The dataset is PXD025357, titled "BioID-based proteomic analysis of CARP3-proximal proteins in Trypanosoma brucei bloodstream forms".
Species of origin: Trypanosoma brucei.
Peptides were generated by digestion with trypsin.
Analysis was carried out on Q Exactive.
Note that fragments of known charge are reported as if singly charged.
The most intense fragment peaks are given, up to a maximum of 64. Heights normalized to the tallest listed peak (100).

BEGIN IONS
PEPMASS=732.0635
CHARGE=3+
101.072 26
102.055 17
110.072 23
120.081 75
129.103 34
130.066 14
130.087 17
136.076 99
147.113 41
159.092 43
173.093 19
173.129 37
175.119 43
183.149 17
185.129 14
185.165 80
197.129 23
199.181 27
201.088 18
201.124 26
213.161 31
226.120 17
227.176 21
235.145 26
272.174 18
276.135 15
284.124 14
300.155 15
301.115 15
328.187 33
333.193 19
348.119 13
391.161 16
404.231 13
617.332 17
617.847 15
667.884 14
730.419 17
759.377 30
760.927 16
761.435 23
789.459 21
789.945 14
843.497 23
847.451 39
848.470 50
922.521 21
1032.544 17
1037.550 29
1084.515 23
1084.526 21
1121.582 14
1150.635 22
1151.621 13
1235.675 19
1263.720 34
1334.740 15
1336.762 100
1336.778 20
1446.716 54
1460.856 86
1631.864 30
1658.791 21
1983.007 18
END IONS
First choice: VLDAFQWALIDNHQAVVVR 99%
Precursor mass error: -0.4 ppm; Explained intensity: 32%; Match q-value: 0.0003; Precursor neutral mass: 2193.169 Da; Residues the ladder does not order: V1-L2, A4-Q6, N12-V18
Fragment matches: {"101.072": "immonium Q", "110.072": "immonium H", "120.081": "immonium F", "159.092": "immonium W", "175.119": "y1", "185.165": "a2", "213.161": "b2", "300.155": "int LDA", "328.187": "b3", "667.884": "y12++", "760.927": "y13++", "761.435": "y13++ isotope", "922.521": "y8", "1037.550": "y9", "1150.635": "y10", "1263.720": "y11", "1334.740": "y12", "1631.864": "y14-NH3"}